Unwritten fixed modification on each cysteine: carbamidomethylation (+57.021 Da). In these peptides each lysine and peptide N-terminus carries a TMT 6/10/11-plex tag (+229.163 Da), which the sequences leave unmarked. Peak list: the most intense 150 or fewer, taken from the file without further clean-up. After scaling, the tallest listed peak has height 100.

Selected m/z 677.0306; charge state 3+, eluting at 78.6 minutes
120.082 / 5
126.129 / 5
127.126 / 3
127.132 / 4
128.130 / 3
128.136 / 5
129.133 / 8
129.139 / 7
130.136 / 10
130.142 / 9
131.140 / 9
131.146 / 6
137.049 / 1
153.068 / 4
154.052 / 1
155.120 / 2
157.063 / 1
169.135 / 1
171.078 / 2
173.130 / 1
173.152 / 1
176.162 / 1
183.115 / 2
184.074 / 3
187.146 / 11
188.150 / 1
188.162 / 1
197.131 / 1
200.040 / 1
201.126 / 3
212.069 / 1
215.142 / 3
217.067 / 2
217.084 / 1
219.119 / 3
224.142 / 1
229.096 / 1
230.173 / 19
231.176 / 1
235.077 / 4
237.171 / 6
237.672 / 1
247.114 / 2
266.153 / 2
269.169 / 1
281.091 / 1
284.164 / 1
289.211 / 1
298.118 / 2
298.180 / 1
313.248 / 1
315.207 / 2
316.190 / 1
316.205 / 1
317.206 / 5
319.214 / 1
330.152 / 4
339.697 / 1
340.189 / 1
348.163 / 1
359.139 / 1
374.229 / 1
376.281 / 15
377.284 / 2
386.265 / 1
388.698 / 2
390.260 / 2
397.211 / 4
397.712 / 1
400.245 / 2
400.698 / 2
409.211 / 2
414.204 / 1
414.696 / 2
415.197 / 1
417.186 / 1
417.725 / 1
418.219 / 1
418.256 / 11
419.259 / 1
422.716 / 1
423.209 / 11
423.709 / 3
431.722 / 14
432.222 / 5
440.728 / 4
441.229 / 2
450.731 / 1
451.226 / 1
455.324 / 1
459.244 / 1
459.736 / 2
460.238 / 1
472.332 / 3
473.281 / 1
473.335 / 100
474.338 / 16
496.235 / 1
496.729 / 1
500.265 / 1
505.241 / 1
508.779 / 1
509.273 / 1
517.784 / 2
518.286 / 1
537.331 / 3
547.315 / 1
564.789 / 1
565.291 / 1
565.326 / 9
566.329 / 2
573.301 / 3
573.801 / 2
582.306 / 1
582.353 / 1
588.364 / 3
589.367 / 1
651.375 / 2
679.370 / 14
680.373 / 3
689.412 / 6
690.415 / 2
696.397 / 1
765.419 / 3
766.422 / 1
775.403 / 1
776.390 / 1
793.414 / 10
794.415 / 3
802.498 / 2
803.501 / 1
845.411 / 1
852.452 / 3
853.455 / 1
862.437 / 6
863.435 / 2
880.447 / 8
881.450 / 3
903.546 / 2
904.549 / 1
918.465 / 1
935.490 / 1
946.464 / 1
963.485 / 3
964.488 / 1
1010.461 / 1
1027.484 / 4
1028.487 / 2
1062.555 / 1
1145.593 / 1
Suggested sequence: STFNNSM(+15.99)VTITDPK
Estimated probability: 99%
Mods: oxidation on M7
Calculated mass: 2028.0603 Da
Precursor mass error: +4.7 ppm
Explained intensity: 76%
From protein: Small ribosomal subunit protein uS11 (rpsK, B8G1Z2)
Position in protein: 25-38
Organism: Desulfitobacterium hafniense
Order not shown by the fragments: none
Explained peaks: 473.335 = y2, 230.173 = tag ion, 474.338 = y2 isotope, 376.281 = y1, 679.370 = b4, 418.256 = b2, 187.146 = int. TI-28, 793.414 = b5, 130.136 = reporter ion, 131.140 = reporter ion, 130.142 = reporter ion, 565.326 = b3, 880.447 = b6, 129.133 = reporter ion, 129.139 = reporter ion, 237.171 = y2^2+, 131.146 = reporter ion, 862.437 = b6-18, 689.412 = y4, 120.082 = Imm-F, 126.129 = reporter ion, 128.136 = reporter ion, 317.206 = b1, 235.077 = int. SM(+15.99), 1027.484 = b7, 127.132 = reporter ion, 330.152 = int. M(+15.99)VT-18, 215.142 = int. TI, 588.364 = y3, 127.126 = reporter ion, 128.130 = reporter ion, 680.373 = b4 isotope, 201.126 = int. VT, 794.415 = b5 isotope, 881.450 = b6 isotope, 963.485 = b7-64, 537.331 = a3, 852.452 = a6, 219.119 = int. M(+15.99)V-28, 765.419 = a5, 863.435 = b6-18 isotope, 247.114 = int. M(+15.99)V, 183.115 = int. VT-18, 400.245 = b2-18, 802.498 = y5, 651.375 = a4, 903.546 = y6, 1028.487 = b7 isotope, 566.329 = b3 isotope, 217.067 = int. SM(+15.99)-18, 390.260 = a2, 377.284 = y1 isotope, 690.415 = y4 isotope, 229.096 = int. NN, 964.488 = b7-64 isotope, 298.180 = int. TIT-18, 419.259 = b2 isotope, 197.131 = int. TI-18, 776.390 = b5-17, 289.211 = a1, 348.163 = int. M(+15.99)VT, 237.672 = y2^2+ isotope, 231.176 = tag ion isotope, 1010.461 = b7-17, 316.190 = int. TIT, 853.455 = a6 isotope, 173.130 = int. VT-28, 904.549 = y6 isotope, 1062.555 = b8-64, 766.422 = a5 isotope, 547.315 = b3-18, 455.324 = y2-18, 188.150 = int. TI-28 isotope, 589.367 = y3 isotope, 775.403 = b5-18, 217.084 = int. TD, 803.501 = y5 isotope

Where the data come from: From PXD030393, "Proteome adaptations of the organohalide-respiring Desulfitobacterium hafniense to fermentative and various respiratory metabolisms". Species: Desulfitobacterium hafniense DCB-2. Sample details: strain: DCB-2; material: cells; extract: OFF-Gel peptide fraction; fraction: 07. Cleaved with trypsin. Fragmentation by HCD; spectra measured on Orbitrap Fusion Lumos.